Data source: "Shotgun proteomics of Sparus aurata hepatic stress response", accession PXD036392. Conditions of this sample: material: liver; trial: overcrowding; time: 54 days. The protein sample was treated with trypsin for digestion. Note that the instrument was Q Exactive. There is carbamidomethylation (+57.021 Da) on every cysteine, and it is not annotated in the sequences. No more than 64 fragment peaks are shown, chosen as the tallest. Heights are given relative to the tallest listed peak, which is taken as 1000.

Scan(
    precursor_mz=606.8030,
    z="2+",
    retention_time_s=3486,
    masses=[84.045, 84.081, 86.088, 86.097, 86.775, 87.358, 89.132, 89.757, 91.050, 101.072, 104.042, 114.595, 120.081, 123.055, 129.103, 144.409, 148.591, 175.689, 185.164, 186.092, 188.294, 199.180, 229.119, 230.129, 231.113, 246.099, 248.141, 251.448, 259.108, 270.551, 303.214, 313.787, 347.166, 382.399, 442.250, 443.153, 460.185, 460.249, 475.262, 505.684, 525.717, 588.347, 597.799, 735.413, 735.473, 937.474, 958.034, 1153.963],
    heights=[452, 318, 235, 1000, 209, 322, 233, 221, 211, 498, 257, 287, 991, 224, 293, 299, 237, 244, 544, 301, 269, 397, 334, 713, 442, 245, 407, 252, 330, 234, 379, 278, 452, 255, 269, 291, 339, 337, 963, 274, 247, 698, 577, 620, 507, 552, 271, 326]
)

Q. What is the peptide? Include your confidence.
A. QFSDFLGDRK
Certainty: 0.99

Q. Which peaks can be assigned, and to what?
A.
84.05: imm(Q-NH3)
84.08: imm(K-NH3)
86.10: imm(L/I)
101.07: a1+
120.08: imm(F)
129.10: y1-H2O+
248.14: a2+
259.11: b2-NH3+
303.21: y2+
460.19: b4-H2O+
475.26: y4+
588.35: y5+
597.80: precursor-H2O++
735.41: y6+
937.47: y8+